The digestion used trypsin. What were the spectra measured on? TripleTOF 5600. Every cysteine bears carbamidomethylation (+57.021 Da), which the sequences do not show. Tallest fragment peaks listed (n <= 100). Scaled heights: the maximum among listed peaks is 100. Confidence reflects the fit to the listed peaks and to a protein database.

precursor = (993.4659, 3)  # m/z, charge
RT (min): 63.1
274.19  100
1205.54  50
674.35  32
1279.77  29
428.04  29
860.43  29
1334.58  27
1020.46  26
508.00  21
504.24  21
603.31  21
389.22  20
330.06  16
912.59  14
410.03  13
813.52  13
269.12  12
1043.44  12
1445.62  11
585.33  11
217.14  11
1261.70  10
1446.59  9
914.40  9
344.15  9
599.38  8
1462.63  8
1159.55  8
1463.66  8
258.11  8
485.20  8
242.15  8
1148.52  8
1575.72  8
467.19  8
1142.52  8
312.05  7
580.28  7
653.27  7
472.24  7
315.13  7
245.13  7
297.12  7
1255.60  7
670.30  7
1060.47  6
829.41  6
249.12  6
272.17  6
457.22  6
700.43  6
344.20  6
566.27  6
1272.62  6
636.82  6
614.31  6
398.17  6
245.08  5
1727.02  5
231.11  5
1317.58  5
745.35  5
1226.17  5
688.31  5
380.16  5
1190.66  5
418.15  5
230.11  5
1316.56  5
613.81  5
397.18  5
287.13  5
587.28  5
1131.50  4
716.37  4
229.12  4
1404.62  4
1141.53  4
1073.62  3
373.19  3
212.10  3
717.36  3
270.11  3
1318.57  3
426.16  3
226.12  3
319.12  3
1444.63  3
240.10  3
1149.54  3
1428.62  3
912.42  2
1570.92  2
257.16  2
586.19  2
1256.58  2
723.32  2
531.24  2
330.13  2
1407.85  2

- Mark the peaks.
  274.19 y2 +VR
389.22 y3 +D
504.24 y4 +D
603.31 y5 +V
674.35 y6 +A
860.43 y7 +W
1020.46 y8 +C
1148.52 y9 +Q
1205.54 y10 +G
1334.58 y11 +E
1462.63 y12 +Q
1575.72 y13 +I
287.13 b3 +QGT
688.31 b6 +QSW
1060.47 b9 +KDE
1159.55 b10 +V
580.28 b10^2
1272.62 b11 +L
636.82 b11^2
257.16 y2-NH3
1316.56 y11-H2O
1444.63 y12-H2O
1445.62 y12-NH3
723.32 y12-NH3^2
269.12 b3-H2O
270.11 b3-NH3
397.18 b4-H2O
398.17 b4-NH3
485.20 b5-NH3
670.30 b6-H2O
914.40 b8-NH3
1043.44 b9-NH3
1141.53 b10-H2O
1142.52 b10-NH3
1255.60 b11-NH3
212.10 internal-TQ-H2O
217.14 internal-LM-CO
229.12 internal-EV
230.11 internal-TQ
240.10 internal-QE-H2O
242.15 internal-IQ
245.08 internal-DE
245.13 internal-LM
258.11 internal-QE
297.12 internal-QEG-H2O
315.13 internal-QEG
330.13 internal-VDD
344.15 internal-DEV
418.15 internal-CWA
472.24 internal-KDEV

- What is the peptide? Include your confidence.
  QGTQSWKDEVLMIQEGQCWAVDDVR
Assignment confidence: confident

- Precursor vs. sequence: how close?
  Computed m/z 993.4639, giving +2.0 ppm error.